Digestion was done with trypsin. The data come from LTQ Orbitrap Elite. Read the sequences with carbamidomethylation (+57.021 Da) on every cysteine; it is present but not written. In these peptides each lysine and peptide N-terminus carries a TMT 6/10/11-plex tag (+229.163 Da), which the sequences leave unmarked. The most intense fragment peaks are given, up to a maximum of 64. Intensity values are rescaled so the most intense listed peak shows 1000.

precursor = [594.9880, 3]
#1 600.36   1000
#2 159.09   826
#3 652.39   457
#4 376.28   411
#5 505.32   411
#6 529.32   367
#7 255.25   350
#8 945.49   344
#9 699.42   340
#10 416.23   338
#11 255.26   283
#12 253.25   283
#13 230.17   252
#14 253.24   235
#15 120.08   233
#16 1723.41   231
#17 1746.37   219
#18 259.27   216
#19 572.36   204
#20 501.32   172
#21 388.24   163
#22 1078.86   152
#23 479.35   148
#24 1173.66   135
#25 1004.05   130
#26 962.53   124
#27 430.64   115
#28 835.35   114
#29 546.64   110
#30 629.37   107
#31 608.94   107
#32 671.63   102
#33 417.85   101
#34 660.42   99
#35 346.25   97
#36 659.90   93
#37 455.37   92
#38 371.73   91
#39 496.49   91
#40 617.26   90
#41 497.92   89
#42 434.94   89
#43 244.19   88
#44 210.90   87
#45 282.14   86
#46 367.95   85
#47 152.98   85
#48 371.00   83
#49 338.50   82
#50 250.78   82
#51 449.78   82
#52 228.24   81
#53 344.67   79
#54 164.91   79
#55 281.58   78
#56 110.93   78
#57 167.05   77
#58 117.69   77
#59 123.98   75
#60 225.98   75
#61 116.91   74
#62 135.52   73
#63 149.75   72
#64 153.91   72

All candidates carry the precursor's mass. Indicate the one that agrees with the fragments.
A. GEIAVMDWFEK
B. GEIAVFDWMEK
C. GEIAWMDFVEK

A; GEIAVMDWFEK.

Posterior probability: 99%
Peak identities: {"600.36": "b4", "159.09": "W immonium", "652.39": "y3", "376.28": "y1", "505.32": "y2", "529.32": "b3", "945.49": "b7", "699.42": "b5", "416.23": "b2", "230.17": "tag ion", "120.08": "F immonium", "572.36": "a4", "501.32": "a3", "388.24": "a2"}